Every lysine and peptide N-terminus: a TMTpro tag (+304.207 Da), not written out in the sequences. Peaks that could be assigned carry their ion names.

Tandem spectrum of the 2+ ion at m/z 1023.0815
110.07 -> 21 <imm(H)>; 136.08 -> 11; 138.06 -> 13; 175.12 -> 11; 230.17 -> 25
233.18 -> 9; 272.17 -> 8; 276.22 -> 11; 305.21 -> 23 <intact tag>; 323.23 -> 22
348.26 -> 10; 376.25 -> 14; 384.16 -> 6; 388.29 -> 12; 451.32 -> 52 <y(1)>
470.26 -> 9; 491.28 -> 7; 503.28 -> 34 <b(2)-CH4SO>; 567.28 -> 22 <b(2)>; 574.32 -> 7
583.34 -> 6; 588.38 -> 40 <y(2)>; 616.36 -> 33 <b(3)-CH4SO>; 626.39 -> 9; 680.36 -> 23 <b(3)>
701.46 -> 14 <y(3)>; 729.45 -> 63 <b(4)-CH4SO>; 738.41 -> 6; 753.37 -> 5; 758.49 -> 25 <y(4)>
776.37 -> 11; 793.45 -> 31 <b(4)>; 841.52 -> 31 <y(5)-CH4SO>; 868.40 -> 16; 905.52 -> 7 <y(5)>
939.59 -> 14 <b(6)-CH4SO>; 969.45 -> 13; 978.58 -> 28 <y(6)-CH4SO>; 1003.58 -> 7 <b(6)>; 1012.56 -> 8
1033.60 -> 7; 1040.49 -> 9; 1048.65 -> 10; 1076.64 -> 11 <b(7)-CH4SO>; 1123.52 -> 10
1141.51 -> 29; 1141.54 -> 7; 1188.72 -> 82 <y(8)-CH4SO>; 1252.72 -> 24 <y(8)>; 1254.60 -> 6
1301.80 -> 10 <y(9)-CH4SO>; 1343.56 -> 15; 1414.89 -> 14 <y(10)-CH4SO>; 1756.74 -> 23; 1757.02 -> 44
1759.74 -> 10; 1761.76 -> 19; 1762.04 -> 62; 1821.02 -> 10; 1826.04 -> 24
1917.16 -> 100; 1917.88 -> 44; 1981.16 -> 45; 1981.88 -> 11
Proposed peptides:
1. M(+15.99)DLLPLHM(+15.99)GLHK	99%
Modifications: oxidation on M1 and oxidation on M8 | Chemical formula: C79[13C]14H155N19[15N]4O23S2 | Theoretical neutral mass: 2044.1459 Da | Neutral mass: 2044.148 Da | Order not shown by the fragments: M1-D2, P5-L6

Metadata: The sample analysed here came from Homo sapiens. Protein digestion was performed with trypsin. Spectra were acquired on Q Exactive HF-X. Note that fragments of known charge are reported as if singly charged.